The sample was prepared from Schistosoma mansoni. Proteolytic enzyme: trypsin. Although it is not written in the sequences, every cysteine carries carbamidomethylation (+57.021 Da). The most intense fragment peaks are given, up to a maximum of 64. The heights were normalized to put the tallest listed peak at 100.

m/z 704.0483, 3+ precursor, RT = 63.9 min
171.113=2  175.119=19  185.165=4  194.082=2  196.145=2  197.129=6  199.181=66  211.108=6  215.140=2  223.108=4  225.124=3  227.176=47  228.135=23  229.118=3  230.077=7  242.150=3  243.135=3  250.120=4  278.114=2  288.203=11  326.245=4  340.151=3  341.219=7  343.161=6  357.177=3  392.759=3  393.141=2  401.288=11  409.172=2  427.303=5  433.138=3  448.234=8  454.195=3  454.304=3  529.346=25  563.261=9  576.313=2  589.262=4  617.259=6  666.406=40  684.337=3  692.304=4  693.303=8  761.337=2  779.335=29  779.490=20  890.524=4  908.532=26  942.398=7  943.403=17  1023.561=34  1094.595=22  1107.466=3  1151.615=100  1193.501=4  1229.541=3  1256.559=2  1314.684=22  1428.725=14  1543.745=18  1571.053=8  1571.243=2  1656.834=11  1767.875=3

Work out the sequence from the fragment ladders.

The precursor sits at m/z 704.0483 with charge 3+, so the neutral mass is 2109.123 Da.

y ladder as read from the C-terminus, with water plus a proton (19.018) as the base:
y1 175.119: +156.101 = R
y2 288.203: +113.084 = L/I
y3 401.288: +113.085 = L/I
y4 529.346: +128.058 = Q
y5 666.406: +137.060 = H
y6 779.490: +113.084 = L/I
y7 908.532: +129.042 = E
y8 1023.561: +115.029 = D
y9 1094.595: +71.034 = A
y10 1151.615: +57.020 = G
y11 1314.684: +163.069 = Y
y12 1428.725: +114.041 = N
y13 1543.745: +115.020 = D
y14 1656.834: +113.089 = L/I
Delta mass, final y ion to intact peptide (MH+): 453.30 = a gap (residues unknown)

With a proton (1.007) as the starting point, the b ladder from the N-terminus reads:
b2 227.176: +226.169 = perhaps L/I + L/I
b3 326.245: +99.069 = V
b4 454.304: +128.059 = Q

These steps get as far as [gap 226.169]VQLDNYGADELHQLLR, leaving the gaps open. I and L are not distinguished.

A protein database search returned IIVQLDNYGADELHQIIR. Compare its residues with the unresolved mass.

226.169 Da is II, whose residues add up to 226.168.
Total: 2109.122 Da calculated, 2109.123 Da from the precursor.

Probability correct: 0.99
Marked peaks: 1151.62 y10, 199.18 a2, 227.18 b2, 666.41 y5, 1023.56 y8, 908.53 y7, 529.35 y4, 228.14 int(VQ), 1314.68 y11, 1094.60 y9, 779.49 y6, 175.12 y1, 1543.75 y13, 1428.73 y12, 1656.83 y14, 401.29 y3, 288.20 y2, 230.08 int(DN), 341.22 int(IVQ), 343.16 int(LDN), 890.52 y7-H2O, 326.25 b3, 250.12 int(NY-CO), 242.15 int(QL), 357.18 int(QLD), 243.14 int(EL), 454.30 b4, 229.12 int(LD), 1767.88 y15-NH3, 225.12 int(EL-H2O), 576.31 y10 2+, 215.14 int(EL-CO), 278.11 int(NY), 393.14 int(DNY)
Probably mixed in: LGFGPTEITSYYSEDCIR [z=3] - 171.11 b2, 448.23 y3, 563.26 y4, 692.30 y5, 779.34 y6, 942.40 y7